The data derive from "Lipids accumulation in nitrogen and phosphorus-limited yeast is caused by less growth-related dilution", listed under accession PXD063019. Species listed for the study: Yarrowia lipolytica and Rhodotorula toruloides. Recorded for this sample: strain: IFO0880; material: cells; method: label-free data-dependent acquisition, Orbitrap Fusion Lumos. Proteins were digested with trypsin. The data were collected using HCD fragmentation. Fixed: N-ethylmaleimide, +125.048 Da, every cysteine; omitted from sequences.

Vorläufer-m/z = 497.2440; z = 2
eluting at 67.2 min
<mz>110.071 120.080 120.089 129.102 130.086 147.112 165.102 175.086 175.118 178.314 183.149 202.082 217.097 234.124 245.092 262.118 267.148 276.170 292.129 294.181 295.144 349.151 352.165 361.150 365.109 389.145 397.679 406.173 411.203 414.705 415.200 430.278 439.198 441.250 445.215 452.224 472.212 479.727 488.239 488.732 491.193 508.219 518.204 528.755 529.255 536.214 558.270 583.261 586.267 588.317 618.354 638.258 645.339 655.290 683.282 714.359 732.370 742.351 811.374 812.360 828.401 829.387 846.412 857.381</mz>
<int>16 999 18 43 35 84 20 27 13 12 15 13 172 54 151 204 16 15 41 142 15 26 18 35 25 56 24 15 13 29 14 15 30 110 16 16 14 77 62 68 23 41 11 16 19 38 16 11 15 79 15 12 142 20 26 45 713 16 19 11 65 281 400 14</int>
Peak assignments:
ion	m/z
y1 +K	147.112
y2 +F	294.181
y3 +F	441.250
y4 +F	588.317
y5 +G	645.339
y6 +S	732.370
y7 +N	846.412
b2 +FN	262.118
b3 +S	349.151
b4 +G	406.173
y1-18	129.102
y1-17	130.086
y2-18	276.170
y6-18	714.359
y7-18	828.401
y7-17	829.387
y7-18^2+	414.705
y7-17^2+	415.200
b2-17	245.092
b4-17	389.145
b5-17	536.214
b6-17	683.282
a2	234.124
precursor-18^2+	488.239
precursor-17^2+	488.732
internal-NS	202.082
internal-FF-28	267.148
internal-SGF	292.129
internal-FF	295.144
internal-GFF	352.165
internal-SGFF	439.198
imm. F	120.080
Best hit: FNSGFFFK (confidence 99%)
Calculated mass: 992.4756 Da | Bond coverage: 7 of 7 | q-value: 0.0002 | Neutral mass: 992.473 Da